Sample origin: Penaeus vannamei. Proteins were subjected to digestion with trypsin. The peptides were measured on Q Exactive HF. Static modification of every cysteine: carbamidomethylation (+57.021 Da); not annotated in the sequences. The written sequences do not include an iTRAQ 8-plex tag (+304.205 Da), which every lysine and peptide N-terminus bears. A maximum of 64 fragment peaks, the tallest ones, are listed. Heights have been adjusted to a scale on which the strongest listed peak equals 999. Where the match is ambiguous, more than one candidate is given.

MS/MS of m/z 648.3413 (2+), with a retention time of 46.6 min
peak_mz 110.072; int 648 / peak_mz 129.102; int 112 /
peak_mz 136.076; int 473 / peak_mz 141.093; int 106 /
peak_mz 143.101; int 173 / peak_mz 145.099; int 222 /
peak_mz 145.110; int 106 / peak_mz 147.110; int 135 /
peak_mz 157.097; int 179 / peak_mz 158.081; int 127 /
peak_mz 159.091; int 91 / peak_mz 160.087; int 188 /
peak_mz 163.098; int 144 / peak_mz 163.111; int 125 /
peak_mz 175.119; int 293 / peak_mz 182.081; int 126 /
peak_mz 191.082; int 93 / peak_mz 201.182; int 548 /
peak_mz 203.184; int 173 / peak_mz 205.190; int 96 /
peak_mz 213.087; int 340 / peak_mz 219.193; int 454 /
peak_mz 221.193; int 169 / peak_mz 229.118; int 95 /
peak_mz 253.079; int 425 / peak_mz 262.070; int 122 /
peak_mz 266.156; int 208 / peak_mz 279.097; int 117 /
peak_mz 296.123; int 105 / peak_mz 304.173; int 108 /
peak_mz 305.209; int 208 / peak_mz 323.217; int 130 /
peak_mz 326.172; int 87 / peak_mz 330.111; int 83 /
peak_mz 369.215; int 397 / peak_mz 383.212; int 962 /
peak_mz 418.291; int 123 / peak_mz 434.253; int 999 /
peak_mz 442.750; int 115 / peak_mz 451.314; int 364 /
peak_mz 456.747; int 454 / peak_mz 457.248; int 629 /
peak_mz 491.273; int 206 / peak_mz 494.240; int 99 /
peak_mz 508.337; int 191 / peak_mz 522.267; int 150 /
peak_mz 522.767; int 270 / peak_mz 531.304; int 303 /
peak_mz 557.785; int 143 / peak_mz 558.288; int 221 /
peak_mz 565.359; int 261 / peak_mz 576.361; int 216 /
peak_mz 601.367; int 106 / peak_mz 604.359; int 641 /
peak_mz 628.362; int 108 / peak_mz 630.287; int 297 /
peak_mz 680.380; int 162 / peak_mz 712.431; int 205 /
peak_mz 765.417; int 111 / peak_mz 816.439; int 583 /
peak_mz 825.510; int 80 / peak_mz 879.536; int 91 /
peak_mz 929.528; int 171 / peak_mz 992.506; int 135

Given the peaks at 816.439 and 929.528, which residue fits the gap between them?
With a residue mass of 113.084, leucine or isoleucine (L/I) matches the gap of 113.089.

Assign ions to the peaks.
| m/z | ion |
|---|---|
| 182.081 | y1 +Y |
| 296.123 | y2 +N |
| 434.253 | b1 +E |
| 491.273 | b2 +G |
| 604.359 | b3 +L |
| 816.439 | b5 +PD |
| 929.528 | b6 +L |
| 279.097 | y2-NH3 |
| 576.361 | a3 |
| 326.172 | int LPD |
| 136.076 | imm. Y |

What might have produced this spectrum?
- EGLPDLANY	firm

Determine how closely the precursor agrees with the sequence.
m/z (calc) = 648.3429; error = -2.4 ppm.

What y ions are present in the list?
y1 and y2.

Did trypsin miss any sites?
None.